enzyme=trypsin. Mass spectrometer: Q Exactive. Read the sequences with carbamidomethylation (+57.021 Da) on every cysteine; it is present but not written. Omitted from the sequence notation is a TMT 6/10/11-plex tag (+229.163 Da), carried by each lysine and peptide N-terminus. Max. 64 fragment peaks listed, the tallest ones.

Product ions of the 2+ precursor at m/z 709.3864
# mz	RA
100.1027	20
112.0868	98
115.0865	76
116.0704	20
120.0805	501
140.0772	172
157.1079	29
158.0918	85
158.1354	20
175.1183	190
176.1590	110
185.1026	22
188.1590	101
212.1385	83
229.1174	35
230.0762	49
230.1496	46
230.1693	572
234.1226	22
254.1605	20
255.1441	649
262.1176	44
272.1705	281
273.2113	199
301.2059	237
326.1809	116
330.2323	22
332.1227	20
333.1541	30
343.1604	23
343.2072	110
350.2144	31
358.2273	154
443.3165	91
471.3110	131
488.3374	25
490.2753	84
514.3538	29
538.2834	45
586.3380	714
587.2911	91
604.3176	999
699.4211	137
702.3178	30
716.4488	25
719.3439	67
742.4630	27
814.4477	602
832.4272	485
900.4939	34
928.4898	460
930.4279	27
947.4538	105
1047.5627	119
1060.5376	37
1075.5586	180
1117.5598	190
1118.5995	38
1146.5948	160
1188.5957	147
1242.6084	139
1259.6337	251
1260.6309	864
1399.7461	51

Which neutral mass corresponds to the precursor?
First m/z − 1.00728, then × 2: 1416.758 Da.

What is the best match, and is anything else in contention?
1) AGLDIDNFAPR (99%)

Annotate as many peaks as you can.
y1 at 175.1183, y2 at 272.1705, y3 at 343.2072, y4 at 490.2753, y5 at 604.3176, y6 at 719.3439, y7 at 832.4272, y8 at 947.4538, y9 at 1060.5376, y10 at 1117.5598, b1 at 301.2059, b2 at 358.2273, b3 at 471.3110, b4 at 586.3380, b5 at 699.4211, b6 at 814.4477, b7 at 928.4898, b8 at 1075.5586, b9 at 1146.5948, y1-H2O at 157.1079, y1-NH3 at 158.0918, y2-H2O at 254.1605, y2-NH3 at 255.1441, y3-NH3 at 326.1809, y5-NH3 at 587.2911, y6-NH3 at 702.3178, y8-NH3 at 930.4279, a1 at 273.2113, a2 at 330.2323, a3 at 443.3165, a7 at 900.4939, a8 at 1047.5627, a9 at 1118.5995, internal LD at 229.1174, internal DN at 230.0762, internal NF-CO at 234.1226, internal NF at 262.1176, internal NFA at 333.1541, internal IDN at 343.1604, R-NH3 immonium at 112.0868, F immonium at 120.0805, cleaved tag at 230.1693

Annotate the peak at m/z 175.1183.
m/z 175.1183 is y1: the last residue (R), charge 1+.